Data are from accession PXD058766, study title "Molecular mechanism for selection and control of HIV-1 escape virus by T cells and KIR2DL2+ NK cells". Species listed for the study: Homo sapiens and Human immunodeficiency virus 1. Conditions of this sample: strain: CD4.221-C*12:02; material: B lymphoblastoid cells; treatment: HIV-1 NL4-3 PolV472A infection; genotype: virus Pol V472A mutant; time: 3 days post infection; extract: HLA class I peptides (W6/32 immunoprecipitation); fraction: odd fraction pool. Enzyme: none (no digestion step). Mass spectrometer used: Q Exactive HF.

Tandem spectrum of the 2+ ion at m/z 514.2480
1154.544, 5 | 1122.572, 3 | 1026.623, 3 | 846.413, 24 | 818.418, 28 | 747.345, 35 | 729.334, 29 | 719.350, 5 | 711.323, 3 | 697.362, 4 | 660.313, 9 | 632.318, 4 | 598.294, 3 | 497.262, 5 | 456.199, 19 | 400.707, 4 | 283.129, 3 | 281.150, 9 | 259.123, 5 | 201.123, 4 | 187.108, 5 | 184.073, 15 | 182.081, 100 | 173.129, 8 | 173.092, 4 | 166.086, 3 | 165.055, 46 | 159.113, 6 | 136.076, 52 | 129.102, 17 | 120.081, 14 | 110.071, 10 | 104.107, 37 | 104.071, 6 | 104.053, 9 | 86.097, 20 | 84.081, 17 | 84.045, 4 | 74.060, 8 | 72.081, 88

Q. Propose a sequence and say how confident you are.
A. TVRDGMSVY (secure)

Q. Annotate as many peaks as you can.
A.
- y(1), 182.081
- imm. V, 72.081
- imm. Y, 136.076
- b(7), 747.345
- b(7)-H2O, 729.334
- a(8), 818.418
- b(8), 846.413
- imm. M, 104.053
- y(2), 281.150
- b(6), 660.313
- a(2), 173.129
- a(1), 74.060
- internal-SV-CO, 159.113
- internal-SV, 187.108
- a(7), 719.350
- b(2), 201.123
- a(6), 632.318